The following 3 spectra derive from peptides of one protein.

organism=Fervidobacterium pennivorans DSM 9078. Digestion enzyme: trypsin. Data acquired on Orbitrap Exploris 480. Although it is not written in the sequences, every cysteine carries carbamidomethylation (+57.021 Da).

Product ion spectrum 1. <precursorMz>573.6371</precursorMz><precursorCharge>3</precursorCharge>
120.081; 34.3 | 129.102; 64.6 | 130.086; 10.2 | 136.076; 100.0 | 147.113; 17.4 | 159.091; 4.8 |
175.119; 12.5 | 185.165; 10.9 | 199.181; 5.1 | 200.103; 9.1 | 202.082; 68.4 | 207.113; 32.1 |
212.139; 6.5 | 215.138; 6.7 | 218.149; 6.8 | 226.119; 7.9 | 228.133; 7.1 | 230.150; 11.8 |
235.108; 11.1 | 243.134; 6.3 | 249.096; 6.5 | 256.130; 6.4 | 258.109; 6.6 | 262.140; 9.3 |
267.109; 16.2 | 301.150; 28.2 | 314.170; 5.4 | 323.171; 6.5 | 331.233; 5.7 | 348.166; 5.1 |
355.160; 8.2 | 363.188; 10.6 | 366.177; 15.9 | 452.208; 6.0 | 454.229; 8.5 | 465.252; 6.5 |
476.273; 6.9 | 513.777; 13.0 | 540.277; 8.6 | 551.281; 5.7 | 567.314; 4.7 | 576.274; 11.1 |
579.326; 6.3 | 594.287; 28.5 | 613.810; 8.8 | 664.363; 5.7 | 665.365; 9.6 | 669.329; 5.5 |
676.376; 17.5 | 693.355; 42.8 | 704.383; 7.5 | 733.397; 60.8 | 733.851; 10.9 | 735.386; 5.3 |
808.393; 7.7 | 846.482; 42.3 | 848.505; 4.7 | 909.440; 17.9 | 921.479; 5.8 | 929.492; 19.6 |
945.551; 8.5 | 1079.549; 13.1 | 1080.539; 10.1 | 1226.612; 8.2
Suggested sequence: EHVIDVPPQEVITKD
Confidence: 99%
Annotated peaks: 262.140 (y2+), 363.188 (y3+), 476.273 (y4+), 704.383 (y6+), 929.492 (y8+), 465.252 (y8++), 513.777 (y9++), 267.109 (b2+), 366.177 (b3+), 594.287 (b5+), 693.355 (b6+), 249.096 (b2-H2O+), 348.166 (b3-H2O+), 576.274 (b5-H2O+), 1226.612 (b11-NH3+), 613.810 (b11-NH3++), 665.365 (a6+), 323.171 (int PPQ), 355.160 (int PQE), 454.229 (int PQEV), 551.281 (int PPQEV), 567.314 (int PQEVI), 664.363 (int PPQEVI)

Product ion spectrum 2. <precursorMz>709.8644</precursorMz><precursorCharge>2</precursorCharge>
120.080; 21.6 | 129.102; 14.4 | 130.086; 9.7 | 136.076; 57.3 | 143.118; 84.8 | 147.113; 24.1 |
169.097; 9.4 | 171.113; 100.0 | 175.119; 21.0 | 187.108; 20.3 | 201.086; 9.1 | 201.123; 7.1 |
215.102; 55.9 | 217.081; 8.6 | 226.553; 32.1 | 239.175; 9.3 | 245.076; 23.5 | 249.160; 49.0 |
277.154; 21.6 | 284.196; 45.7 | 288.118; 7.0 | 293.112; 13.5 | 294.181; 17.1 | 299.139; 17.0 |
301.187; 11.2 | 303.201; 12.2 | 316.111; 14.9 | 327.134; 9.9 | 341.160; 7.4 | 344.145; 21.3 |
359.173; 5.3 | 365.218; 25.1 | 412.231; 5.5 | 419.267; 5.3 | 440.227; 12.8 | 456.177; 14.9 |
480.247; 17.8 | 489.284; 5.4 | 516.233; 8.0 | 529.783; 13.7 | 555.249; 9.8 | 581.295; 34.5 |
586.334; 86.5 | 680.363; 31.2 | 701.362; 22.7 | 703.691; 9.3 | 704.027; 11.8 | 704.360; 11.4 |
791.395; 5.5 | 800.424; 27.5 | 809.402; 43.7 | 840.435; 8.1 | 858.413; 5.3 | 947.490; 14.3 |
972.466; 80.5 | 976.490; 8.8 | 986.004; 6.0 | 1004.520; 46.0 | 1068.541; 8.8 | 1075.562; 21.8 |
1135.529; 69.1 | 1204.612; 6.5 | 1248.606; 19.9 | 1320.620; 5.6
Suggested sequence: AVIYYEVTDAFK
Confidence: 99%
Annotated peaks: 147.113 (y1+), 294.181 (y2+), 365.218 (y3+), 480.247 (y4+), 581.295 (y5+), 680.363 (y6+), 809.402 (y7+), 972.466 (y8+), 1135.529 (y9+), 1248.606 (y10+), 171.113 (b2+), 284.196 (b3+), 129.102 (y1-H2O+), 130.086 (y1-NH3+), 277.154 (y2-NH3+), 791.395 (y7-H2O+), 143.118 (a2+), 201.123 (int VT), 217.081 (int TD), 288.118 (int TDA), 293.112 (int YE), 299.139 (int YY-CO), 327.134 (int YY), 456.177 (int YYE), 120.080 (F immonium), 136.076 (Y immonium)

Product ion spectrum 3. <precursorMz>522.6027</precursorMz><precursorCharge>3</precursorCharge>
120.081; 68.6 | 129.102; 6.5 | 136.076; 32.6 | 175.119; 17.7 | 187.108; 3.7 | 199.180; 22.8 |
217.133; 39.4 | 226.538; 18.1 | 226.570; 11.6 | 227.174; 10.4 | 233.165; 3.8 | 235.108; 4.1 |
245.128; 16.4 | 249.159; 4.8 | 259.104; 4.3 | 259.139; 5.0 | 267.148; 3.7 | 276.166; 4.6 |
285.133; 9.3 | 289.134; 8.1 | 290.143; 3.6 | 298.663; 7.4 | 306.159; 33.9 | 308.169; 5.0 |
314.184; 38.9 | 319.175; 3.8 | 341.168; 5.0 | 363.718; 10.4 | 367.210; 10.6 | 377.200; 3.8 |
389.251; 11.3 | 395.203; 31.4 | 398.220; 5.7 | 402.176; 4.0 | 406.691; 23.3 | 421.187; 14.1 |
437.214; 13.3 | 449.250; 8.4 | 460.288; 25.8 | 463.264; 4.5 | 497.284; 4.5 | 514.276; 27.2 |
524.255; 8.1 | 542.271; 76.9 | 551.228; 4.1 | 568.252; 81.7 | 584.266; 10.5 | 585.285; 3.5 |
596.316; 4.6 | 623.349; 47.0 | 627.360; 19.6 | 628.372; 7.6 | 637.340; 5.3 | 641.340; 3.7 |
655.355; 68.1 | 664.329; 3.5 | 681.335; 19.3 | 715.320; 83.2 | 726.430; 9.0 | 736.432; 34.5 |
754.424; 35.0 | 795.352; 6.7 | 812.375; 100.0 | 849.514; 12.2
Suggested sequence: SGLHFIVPFFDRM
Confidence: 99%
Annotated peaks: 306.159 (y2+), 421.187 (y3+), 568.252 (y4+), 715.320 (y5+), 812.375 (y6+), 406.691 (y6++), 395.203 (b4+), 542.271 (b5+), 655.355 (b6+), 754.424 (b7+), 289.134 (y2-NH3+), 551.228 (y4-NH3+), 795.352 (y6-NH3+), 524.255 (b5-H2O+), 637.340 (b6-H2O+), 319.175 (b6-H2O++), 367.210 (a4+), 514.276 (a5+), 627.360 (a6+), 726.430 (a7+), 217.133 (int PF-CO), 245.128 (int PF), 285.133 (int HF), 308.169 (int GLH), 398.220 (int LHF), 497.284 (int HFIV), 120.081 (F immonium)

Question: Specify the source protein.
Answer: Membrane protease subunit, stomatin/prohibitin (Ferpe_0943, H9UC10).

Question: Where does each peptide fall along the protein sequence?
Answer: SGLHFIVPFFDRM (43-55), EHVIDVPPQEVITKD (62-76), AVIYYEVTDAFK (84-95).

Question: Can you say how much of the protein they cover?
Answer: 40 of 312 residues covered (13%).